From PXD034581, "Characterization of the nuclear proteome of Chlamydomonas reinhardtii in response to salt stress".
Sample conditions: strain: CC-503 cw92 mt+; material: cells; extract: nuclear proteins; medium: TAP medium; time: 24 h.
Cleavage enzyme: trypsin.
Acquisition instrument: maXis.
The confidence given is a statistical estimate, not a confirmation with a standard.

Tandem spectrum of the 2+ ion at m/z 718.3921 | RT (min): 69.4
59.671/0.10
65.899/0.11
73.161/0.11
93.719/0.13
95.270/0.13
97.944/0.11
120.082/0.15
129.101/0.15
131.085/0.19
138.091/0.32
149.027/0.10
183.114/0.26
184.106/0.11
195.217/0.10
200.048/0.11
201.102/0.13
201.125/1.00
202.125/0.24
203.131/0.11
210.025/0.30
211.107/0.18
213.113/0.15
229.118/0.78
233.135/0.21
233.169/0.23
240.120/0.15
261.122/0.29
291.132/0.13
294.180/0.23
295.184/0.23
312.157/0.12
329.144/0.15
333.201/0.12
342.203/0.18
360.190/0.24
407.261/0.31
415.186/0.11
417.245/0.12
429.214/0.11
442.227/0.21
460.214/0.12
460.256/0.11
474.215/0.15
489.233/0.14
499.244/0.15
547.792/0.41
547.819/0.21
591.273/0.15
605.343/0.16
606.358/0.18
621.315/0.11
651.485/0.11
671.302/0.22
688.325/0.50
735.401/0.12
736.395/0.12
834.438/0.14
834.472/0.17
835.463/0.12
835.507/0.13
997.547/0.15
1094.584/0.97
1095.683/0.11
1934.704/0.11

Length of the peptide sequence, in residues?
It has 12 residues.

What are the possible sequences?
EVLPYVEQALFK
Match probability: 99%

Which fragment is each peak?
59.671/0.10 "?"
65.899/0.11 "?"
73.161/0.11 "?"
93.719/0.13 "?"
95.270/0.13 "?"
97.944/0.11 "?"
120.082/0.15 "F immonium"
129.101/0.15 "y1-H2O"
131.085/0.19 "?"
138.091/0.32 "?"
149.027/0.10 "?"
183.114/0.26 "?"
184.106/0.11 "?"
195.217/0.10 "?"
200.048/0.11 "?"
201.102/0.13 "?"
201.125/1.00 "a2"
202.125/0.24 "?"
203.131/0.11 "?"
210.025/0.30 "?"
211.107/0.18 "b2-H2O"
213.113/0.15 "?"
229.118/0.78 "b2"
233.135/0.21 "?"
233.169/0.23 "?"
240.120/0.15 "?"
261.122/0.29 "?"
291.132/0.13 "?"
294.180/0.23 "y2"
295.184/0.23 "?"
312.157/0.12 "?"
329.144/0.15 "internal-EQA"
333.201/0.12 "?"
342.203/0.18 "b3"
360.190/0.24 "internal-PYV"
407.261/0.31 "y3"
415.186/0.11 "?"
417.245/0.12 "?"
429.214/0.11 "?"
442.227/0.21 "internal-EQAL"
460.214/0.12 "?"
460.256/0.11 "internal-QALF"
474.215/0.15 "?"
489.233/0.14 "internal-PYVE"
499.244/0.15 "?"
547.792/0.41 "y9++"
547.819/0.21 "?"
591.273/0.15 "?"
605.343/0.16 "?"
606.358/0.18 "y5"
621.315/0.11 "?"
651.485/0.11 "?"
671.302/0.22 "?"
688.325/0.50 "internal-PYVEQA"
735.401/0.12 "y6"
736.395/0.12 "?"
834.438/0.14 "?"
834.472/0.17 "y7"
835.463/0.12 "?"
835.507/0.13 "?"
997.547/0.15 "y8"
1094.584/0.97 "y9"
1095.683/0.11 "?"
1934.704/0.11 "?"

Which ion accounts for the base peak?
The peak at m/z 201.125 belongs to a2, i.e. the first 2 residues (EV), charge 1+, minus CO.